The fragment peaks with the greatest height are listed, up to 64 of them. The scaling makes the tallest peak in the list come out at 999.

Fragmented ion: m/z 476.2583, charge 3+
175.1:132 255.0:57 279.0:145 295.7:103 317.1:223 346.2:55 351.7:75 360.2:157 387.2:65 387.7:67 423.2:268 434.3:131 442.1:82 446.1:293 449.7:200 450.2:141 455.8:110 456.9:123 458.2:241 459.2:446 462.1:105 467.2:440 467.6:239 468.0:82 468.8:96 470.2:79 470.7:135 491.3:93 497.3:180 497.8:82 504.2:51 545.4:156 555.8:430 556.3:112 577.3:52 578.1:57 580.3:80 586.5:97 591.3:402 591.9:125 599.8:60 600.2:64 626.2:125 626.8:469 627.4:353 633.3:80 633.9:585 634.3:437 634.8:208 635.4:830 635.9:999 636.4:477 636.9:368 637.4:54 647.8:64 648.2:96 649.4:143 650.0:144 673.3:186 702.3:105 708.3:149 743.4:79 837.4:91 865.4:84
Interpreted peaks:
175.1 → y1
317.1 → y3
446.1 → y4
708.3 → y6
837.4 → y7
497.3 → y8²⁺
434.3 → b1
295.7 → b2²⁺
360.2 → b3²⁺
442.1 → b4²⁺
491.3 → b5²⁺
555.8 → b6²⁺
591.3 → b7²⁺
626.8 → b8²⁺
702.3 → b3-NH3
470.2 → precursor-H2O³⁺
Best match: [TMTpro]-EREYVEAAR (0.99)
Chemical formula: C55[13C]7H100N16[15N]2O20
Precursor error: -0.4 ppm
Share of listed intensity explained: 25%
Bond coverage: 8 of 8
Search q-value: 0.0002
Order taken from the database: none

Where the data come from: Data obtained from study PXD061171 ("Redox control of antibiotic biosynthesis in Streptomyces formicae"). Biological source: Streptomyces formicae. Cleavage enzyme: trypsin. These are CID spectra acquired on Orbitrap Eclipse. Low-resolution MS/MS; allow 0.5 m/z on fragment masses.